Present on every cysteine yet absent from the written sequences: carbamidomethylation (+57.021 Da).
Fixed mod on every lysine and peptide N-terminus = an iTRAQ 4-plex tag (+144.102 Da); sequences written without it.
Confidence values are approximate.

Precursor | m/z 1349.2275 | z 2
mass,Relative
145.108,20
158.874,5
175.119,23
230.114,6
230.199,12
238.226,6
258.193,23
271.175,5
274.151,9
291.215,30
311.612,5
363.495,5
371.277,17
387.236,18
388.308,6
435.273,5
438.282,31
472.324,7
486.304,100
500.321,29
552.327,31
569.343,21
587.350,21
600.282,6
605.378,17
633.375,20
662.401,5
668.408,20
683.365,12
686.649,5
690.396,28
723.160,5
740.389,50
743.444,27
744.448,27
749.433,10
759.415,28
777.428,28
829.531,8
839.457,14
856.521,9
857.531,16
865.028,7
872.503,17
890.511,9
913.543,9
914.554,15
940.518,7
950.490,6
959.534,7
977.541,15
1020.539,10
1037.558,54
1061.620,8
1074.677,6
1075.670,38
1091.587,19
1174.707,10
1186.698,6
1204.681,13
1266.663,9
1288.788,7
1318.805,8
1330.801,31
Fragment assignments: y1 +K = 291.215, y2 +F = 438.282, y3 +N = 552.327, y4 +M = 683.365, y5 +G = 740.389, y6 +V = 839.457, y8 +PT = 1037.558, y10 +TQ = 1266.663, b1 +L = 258.193, b2 +L = 371.277, b3 +D = 486.304, b4 +F = 633.375, b5 +G = 690.396, b6 +S = 777.428, b7 +L = 890.511, b8 +S = 977.541, b9 +N = 1091.587, b10 +L = 1204.681, y8-NH3 = 1020.539, b6-H2O = 759.415, b7-H2O = 872.503, b8-H2O = 959.534, a1 = 230.199, a4 = 605.378, a5 = 662.401, a6 = 749.433, internal TQ = 230.114, internal PTVGMN = 600.282, tag ion = 145.108
Candidate sequences: {"LLDFGSLSNLQVTQPTVGMNFK": "firm"}
PTMs: only the fixed ones; Intensity explained: 59%; Bonds covered: 18 of 21; Species: Mus musculus; Precursor neutral mass: 2696.440 Da; Residues whose order the peaks leave open: Q11-V12, T13-Q14, P15-T16

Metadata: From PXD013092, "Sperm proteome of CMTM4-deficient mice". The sample originates from Mus musculus. The digestion used trypsin. Spectrometer: Q Exactive.